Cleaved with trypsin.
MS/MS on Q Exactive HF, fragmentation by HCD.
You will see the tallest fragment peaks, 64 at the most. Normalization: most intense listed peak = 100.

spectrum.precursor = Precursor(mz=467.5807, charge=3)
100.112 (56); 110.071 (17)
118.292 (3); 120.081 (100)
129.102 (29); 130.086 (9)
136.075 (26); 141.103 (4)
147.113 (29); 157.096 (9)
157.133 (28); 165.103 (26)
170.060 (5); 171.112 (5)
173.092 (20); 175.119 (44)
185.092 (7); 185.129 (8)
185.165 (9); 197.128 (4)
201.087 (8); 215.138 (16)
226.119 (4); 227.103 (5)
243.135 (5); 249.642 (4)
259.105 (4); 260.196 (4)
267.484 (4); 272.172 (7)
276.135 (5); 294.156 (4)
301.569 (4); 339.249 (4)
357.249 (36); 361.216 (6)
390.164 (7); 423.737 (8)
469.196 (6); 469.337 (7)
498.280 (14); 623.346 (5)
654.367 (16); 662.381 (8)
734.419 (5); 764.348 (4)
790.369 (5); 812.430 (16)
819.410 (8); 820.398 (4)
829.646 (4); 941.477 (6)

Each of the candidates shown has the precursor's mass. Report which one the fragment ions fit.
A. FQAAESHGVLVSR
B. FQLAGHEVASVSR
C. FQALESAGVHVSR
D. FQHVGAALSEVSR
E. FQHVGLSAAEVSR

C, which is FQALESAGVHVSR. Ion matches (b and y): 3 for A, 4 for B, 8 for C, 3 for D and 3 for E.

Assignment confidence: 99%
Matched peaks: imm. H 110.071 | imm. F 120.081 | y1 175.119 | y4^2+ 249.642 | b2-17 259.105 | b2 276.135 | int(GVH) 294.156 | y3 361.216 | y4 498.280 | y6 654.367 | y8 812.430 | y9 941.477